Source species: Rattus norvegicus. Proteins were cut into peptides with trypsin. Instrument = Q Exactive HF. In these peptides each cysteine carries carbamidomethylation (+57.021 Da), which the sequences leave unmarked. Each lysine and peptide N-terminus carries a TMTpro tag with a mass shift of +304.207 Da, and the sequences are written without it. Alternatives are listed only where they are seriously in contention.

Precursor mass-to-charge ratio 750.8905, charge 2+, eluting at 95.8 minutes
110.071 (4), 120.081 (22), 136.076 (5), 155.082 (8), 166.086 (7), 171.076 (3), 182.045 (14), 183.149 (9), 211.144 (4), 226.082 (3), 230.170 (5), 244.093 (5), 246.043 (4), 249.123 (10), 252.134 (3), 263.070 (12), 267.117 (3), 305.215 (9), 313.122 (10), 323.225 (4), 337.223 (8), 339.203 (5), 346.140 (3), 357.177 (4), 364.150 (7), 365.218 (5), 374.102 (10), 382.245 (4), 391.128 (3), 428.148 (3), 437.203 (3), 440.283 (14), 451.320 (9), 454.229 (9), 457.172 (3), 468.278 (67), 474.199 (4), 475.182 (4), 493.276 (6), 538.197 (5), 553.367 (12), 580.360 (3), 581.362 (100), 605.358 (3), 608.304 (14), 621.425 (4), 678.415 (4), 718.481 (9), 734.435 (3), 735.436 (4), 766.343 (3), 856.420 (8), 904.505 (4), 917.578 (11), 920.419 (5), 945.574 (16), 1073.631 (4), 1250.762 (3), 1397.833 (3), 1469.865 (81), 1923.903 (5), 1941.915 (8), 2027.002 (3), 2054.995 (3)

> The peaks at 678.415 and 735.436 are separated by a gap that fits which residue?
The distance between the peaks is 57.021, which fits the residue mass of glycine (G), 57.021.

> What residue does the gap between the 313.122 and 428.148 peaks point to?
They sit 115.026 apart, and that matches aspartate (D) (residue mass 115.027).

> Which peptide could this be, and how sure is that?
YLPGPLQDM(ox)F
Certainty: 99%

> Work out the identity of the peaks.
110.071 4 unassigned
120.081 22 immonium F
136.076 5 immonium Y
155.082 8 internal PG
166.086 7 y1
171.076 3 unassigned
182.045 14 unassigned
183.149 9 internal LP-CO
211.144 4 internal LP
226.082 3 unassigned
230.170 5 unassigned
244.093 5 internal QD
246.043 4 unassigned
249.123 10 y2-CH4SO
252.134 3 internal PGP
263.070 12 internal DM(ox)
267.117 3 unassigned
305.215 9 whole tag
313.122 10 y2
323.225 4 unassigned
337.223 8 unassigned
339.203 5 internal PLQ
346.140 3 unassigned
357.177 4 internal LQD
364.150 7 y3-CH4SO
365.218 5 internal LPGP
374.102 10 unassigned
382.245 4 unassigned
391.128 3 internal QDM(ox)
428.148 3 y3
437.203 3 unassigned
440.283 14 a1
451.320 9 unassigned
454.229 9 internal PLQD
457.172 3 unassigned
468.278 67 b1
474.199 4 unassigned
475.182 4 unassigned
493.276 6 internal PGPLQ
538.197 5 y4-H2O
553.367 12 a2
580.360 3 unassigned
581.362 100 b2
605.358 3 unassigned
608.304 14 internal PGPLQD
621.425 4 unassigned
678.415 4 b3
718.481 9 unassigned
734.435 3 unassigned
735.436 4 b4
766.343 3 y6
856.420 8 y8-CH4SO
904.505 4 unassigned
917.578 11 a6
920.419 5 y8
945.574 16 b6
1073.631 4 b7
1250.762 3 unassigned
1397.833 3 unassigned
1469.865 81 unassigned
1923.903 5 unassigned
1941.915 8 unassigned
2027.002 3 unassigned
2054.995 3 unassigned

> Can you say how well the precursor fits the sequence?
theoretical_mz=750.8900; error=+0.6 ppm.

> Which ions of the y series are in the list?
y1, y2, y3, y6 and y8.

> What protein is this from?
Complexin-1 (Cplx1, P63041), residues 123 to 132 (not unique: other genes encoding it, 1).